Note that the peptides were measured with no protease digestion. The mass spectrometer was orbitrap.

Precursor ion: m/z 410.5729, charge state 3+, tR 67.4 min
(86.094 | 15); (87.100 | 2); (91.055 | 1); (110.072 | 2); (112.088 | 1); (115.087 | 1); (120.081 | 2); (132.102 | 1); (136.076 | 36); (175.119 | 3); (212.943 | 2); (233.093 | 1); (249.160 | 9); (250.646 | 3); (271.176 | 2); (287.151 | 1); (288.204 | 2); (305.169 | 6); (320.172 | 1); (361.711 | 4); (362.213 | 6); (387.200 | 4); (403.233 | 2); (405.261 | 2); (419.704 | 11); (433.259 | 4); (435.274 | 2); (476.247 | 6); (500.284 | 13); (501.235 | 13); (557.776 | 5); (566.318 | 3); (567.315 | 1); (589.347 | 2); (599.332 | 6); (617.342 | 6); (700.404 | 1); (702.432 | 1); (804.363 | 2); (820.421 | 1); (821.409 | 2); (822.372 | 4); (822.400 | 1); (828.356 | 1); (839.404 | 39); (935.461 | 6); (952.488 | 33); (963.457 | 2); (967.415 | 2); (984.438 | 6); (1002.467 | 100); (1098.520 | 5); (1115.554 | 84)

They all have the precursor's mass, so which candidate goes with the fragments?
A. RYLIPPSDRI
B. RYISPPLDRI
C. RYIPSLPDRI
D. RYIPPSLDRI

Option: C; peptide: RYIPSLPDRI.

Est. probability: 99%
Fragment annotation: 112.09 = immonium R-NH3; 132.10 = y1+; 136.08 = immonium Y; 250.65 = y4++; 271.18 = y2-NH3+; 288.20 = y2+; 320.17 = b2+; 403.23 = y3+; 405.26 = a3+; 433.26 = b3+; 500.28 = y4+; 589.35 = a5+; 599.33 = b5-H2O+; 617.34 = b5+; 700.40 = y6+